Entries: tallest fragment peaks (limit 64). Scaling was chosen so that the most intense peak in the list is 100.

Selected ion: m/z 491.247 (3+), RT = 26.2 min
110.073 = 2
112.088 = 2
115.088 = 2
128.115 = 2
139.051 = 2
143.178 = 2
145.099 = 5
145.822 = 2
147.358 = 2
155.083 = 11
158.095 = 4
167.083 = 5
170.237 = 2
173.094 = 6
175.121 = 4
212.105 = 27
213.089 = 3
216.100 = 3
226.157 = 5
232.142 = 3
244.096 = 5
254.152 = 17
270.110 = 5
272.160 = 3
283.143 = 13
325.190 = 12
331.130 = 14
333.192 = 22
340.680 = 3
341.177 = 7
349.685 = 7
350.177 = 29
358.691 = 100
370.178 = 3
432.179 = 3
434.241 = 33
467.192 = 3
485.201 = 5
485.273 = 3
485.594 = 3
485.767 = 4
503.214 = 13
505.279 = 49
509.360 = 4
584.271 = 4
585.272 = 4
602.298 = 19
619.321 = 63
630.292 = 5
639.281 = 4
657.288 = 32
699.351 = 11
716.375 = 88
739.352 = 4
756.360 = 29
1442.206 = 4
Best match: ATSQDPGVPNATTGR (prob. 0.99)
Source protein: Forkhead box protein S1 (FOXS1, O43638)
Residues: 136-150
Taxon: Homo sapiens
Order not shown by the fragments: A1-T2, S3-D5, P6-G7
Assignments:
  112.088 Imm-R-NH3
  145.099 a2
  155.083 b2-H2O
  158.095 y1-NH3
  173.094 b2
  175.121 y1
  212.105 int PN
  213.089 int DP
  216.100 int SQ
  232.142 y2
  244.096 int QD
  254.152 int PGV
  270.110 int DPG
  283.143 int PNA
  331.130 int SQD
  333.192 y3
  349.685 y7-H2O++
  350.177 y7-NH3++
  358.691 y7++
  370.178 b4-H2O
  432.179 int TSQD
  434.241 y4
  485.201 b5-H2O
  503.214 b5
  505.279 y5
  602.298 y6-NH3
  619.321 y6
  639.281 b7-H2O
  657.288 b7
  699.351 y7-NH3
  716.375 y7
  756.360 b8

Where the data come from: The biological source of the sample is Homo sapiens. The digest was prepared with trypsin. The technique used to fragment the peptides was HCD.